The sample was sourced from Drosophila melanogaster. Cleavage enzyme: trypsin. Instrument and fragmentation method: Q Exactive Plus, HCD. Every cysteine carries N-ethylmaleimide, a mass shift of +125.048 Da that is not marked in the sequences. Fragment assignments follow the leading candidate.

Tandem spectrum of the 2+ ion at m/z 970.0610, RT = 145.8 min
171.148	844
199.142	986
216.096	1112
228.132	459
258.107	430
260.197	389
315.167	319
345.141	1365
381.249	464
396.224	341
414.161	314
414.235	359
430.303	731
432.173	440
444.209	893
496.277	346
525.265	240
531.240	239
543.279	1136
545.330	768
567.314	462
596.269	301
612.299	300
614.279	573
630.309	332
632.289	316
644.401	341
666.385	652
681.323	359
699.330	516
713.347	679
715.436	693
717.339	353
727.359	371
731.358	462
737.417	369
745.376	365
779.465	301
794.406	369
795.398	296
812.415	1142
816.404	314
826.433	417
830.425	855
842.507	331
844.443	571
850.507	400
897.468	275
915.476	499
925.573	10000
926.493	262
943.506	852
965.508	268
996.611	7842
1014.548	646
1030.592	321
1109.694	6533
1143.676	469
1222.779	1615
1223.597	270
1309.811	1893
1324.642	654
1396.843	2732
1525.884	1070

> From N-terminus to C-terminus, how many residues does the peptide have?
19 amino acid residues.

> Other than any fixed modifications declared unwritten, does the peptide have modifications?
Yes, it carries deamidation on Q5.

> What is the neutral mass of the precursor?
The expression (m/z − 1.00728) × 2 evaluates to 1938.107 Da.

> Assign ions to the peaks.
260.197 y2 +LK, 430.303 y4 +AV, 545.330 y5 +D, 644.401 y6 +V, 715.436 y7 +A, 925.573 y9 +PI, 996.611 y10 +A, 1109.694 y11 +L, 1222.779 y12 +L, 1309.811 y13 +S, 1396.843 y14 +S, 1525.884 y15 +Q(deam), 199.142 b2 +VV, 414.235 b4 +SQ, 543.279 b5 +Q(deam), 630.309 b6 +S, 717.339 b7 +S, 830.425 b8 +L, 943.506 b9 +L, 1014.548 b10 +A, 396.224 b4-H2O, 525.265 b5-H2O, 612.299 b6-H2O, 699.330 b7-H2O, 812.415 b8-H2O, 926.493 b9-NH3, 171.148 a2, 216.096 internal SQ, 258.107 internal QQ(deam), 315.167 internal VSQ, 345.141 internal SQQ(deam), 381.249 internal PIAV, 432.173 internal SQQ(deam)S, 444.209 internal VSQQ(deam), 496.277 internal PIAVD, 567.314 internal PIAVDA

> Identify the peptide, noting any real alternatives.
VVSQQ(deam)SSLLAPIAVDAVLK
Conf.: secure

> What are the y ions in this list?
y2, y4, y5, y6, y7, y9, y10, y11, y12, y13, y14 and y15.

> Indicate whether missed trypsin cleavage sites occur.
No missed cleavages.

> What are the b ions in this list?
b2, b4, b5, b6, b7, b8, b9 and b10.